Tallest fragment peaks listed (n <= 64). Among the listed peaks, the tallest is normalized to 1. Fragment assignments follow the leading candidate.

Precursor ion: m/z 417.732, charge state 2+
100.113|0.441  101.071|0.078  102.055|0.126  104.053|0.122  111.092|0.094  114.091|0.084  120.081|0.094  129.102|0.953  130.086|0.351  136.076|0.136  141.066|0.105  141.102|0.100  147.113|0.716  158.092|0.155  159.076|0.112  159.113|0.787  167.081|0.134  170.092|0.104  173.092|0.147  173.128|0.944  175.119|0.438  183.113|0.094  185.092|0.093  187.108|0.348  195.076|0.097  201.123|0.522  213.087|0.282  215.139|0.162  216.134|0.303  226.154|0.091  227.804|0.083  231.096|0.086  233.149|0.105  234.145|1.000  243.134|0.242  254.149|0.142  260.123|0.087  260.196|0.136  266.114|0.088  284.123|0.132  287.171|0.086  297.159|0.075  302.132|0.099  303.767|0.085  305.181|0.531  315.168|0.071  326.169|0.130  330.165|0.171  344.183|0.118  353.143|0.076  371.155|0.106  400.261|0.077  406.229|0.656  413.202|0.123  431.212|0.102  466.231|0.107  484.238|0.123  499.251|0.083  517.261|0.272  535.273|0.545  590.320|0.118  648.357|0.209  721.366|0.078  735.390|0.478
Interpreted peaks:
- y1, 147.113
- y2, 234.145
- y3, 305.181
- y4, 406.229
- y5, 535.273
- y6, 648.357
- y7, 735.390
- b2, 187.108
- y1-H2O, 129.102
- y1-NH3, 130.086
- y2-H2O, 216.134
- y3-H2O, 287.171
- y5-H2O, 517.261
- a2, 159.113
- internal AS-H2O, 141.066
- internal AS, 159.076
- internal TA, 173.092
- internal SI-CO, 173.128
- internal SI-H2O, 183.113
- internal SI, 201.123
- internal ET-H2O, 213.087
- internal IE-CO, 215.139
- internal ET, 231.096
- internal IE, 243.134
- internal TAS, 260.123
- internal IET-H2O, 326.169
- internal SIE, 330.165
- internal IET, 344.183
- internal SIET, 431.212
- imm(E), 102.055
What it could be:
#1 VSIETASK (99%)
Mods: none
Calculated mass: 833.4494 Da
Cleavages seen: 7 of 7
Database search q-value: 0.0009
Protein: Glycerol-3-phosphate acyltransferase 4, isoform D (Gpat4, A0A0B4LGJ9)
Protein positions: 49-56

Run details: The analysed material came from Drosophila melanogaster. Conditions of this sample: extract: affinity pull-down. Proteins were digested with trypsin. Instrument: Q Exactive, HCD.